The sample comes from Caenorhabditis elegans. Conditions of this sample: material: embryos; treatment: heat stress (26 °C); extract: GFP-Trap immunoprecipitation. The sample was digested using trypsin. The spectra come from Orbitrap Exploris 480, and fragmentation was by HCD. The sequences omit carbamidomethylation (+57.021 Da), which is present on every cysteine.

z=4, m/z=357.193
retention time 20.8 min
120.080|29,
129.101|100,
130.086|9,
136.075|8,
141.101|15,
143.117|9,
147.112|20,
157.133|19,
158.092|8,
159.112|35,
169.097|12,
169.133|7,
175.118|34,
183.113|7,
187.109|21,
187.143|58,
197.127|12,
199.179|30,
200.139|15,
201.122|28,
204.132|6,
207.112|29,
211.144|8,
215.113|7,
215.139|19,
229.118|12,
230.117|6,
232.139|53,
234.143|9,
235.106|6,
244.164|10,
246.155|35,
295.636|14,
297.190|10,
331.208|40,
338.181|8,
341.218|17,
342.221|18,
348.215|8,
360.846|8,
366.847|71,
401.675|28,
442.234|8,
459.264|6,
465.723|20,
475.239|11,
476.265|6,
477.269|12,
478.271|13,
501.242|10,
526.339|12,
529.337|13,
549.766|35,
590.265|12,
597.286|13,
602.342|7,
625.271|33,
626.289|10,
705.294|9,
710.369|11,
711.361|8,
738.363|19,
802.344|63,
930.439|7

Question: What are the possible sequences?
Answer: TLIPAKPDDHYR
Match confidence: 99%

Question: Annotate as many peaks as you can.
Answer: 175.118: y(1) | 338.181: y(2) | 475.239: y(3) | 590.265: y(4) | 295.636: y(4)++ | 705.294: y(5) | 802.344: y(6) | 401.675: y(6)++ | 930.439: y(7) | 465.723: y(7)++ | 501.242: y(8)++ | 549.766: y(9)++ | 366.847: y(9)+++ | 442.234: y(11)+++ | 215.139: b(2) | 158.092: y(1)-NH3 | 197.127: b(2)-H2O | 187.143: a(2) | 297.190: internal-PAK | 136.075: Y immonium